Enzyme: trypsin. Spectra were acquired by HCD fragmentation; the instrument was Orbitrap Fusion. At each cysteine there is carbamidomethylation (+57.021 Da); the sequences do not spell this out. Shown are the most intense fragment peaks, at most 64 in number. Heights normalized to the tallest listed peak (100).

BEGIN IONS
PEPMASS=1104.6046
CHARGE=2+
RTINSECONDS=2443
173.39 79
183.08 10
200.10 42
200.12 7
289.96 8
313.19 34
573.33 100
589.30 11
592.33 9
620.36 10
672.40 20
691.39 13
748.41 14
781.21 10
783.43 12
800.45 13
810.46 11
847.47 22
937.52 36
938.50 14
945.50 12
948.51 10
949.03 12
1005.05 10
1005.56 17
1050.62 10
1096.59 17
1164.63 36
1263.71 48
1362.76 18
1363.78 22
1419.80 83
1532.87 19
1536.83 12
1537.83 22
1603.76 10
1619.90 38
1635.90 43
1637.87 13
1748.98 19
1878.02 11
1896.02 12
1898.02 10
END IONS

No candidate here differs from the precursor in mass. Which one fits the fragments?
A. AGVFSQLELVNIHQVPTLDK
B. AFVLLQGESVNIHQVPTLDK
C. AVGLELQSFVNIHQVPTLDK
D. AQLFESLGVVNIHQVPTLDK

Pick D, AQLFESLGVVNIHQVPTLDK.

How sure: 99%
Identified fragments: 183.08: b2-NH3, 200.10: b2, 313.19: b3, 573.33: y5, 589.30: b5, 672.40: y6, 783.43: y7-NH3, 800.45: y7, 810.46: y15^2+, 937.52: y8, 945.50: b9, 948.51: y17^2+, 1005.05: y18^2+, 1164.63: y10, 1263.71: y11, 1362.76: y12, 1419.80: y13, 1532.87: y14, 1536.83: b14, 1537.83: b14 iso1, 1619.90: y15, 1635.90: b15, 1748.98: y16, 1878.02: y17-H2O, 1896.02: y17